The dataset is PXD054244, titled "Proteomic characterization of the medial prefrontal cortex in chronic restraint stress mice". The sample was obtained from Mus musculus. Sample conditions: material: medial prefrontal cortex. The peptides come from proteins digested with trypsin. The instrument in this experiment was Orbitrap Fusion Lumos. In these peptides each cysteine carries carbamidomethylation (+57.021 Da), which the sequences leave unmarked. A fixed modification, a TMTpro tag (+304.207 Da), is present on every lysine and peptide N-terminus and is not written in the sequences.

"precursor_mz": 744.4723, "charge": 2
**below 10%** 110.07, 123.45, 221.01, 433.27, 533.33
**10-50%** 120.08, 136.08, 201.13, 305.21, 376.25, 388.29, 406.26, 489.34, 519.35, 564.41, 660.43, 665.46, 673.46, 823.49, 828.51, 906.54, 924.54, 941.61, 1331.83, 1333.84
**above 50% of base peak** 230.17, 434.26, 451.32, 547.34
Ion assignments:
451.32,y1
564.41,y2
665.46,y3
828.51,y4
941.61,y5
434.26,b1
547.34,b2
660.43,b3
823.49,b4
924.54,b5
906.54,b5-H2O
406.26,a1
519.35,a2
136.08,Y immonium
305.21,intact tag
Putative IDs:
1. EIIYTLK	low
2. EILYTLK	low
The sequence fits with Ile and with Leu.
Measured neutral mass: 1486.930 Da